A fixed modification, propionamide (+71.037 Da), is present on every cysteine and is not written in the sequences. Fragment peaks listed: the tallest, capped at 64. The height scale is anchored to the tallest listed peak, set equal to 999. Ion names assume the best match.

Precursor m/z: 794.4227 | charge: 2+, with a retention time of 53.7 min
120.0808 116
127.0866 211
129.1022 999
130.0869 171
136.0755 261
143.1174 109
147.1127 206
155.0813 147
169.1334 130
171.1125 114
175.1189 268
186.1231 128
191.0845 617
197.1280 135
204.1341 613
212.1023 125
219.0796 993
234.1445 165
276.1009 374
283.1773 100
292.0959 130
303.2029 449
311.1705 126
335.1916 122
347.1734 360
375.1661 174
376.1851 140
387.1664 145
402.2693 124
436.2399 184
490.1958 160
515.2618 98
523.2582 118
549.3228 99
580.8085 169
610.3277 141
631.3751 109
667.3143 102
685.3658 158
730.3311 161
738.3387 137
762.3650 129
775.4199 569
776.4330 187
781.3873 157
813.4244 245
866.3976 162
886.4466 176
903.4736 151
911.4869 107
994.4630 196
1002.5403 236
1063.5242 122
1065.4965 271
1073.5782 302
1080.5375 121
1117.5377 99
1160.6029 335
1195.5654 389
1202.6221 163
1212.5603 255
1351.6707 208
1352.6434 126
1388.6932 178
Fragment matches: none
Sequence: none found

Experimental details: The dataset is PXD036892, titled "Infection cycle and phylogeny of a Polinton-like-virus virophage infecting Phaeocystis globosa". enzyme=trypsin. Frag. method: HCD.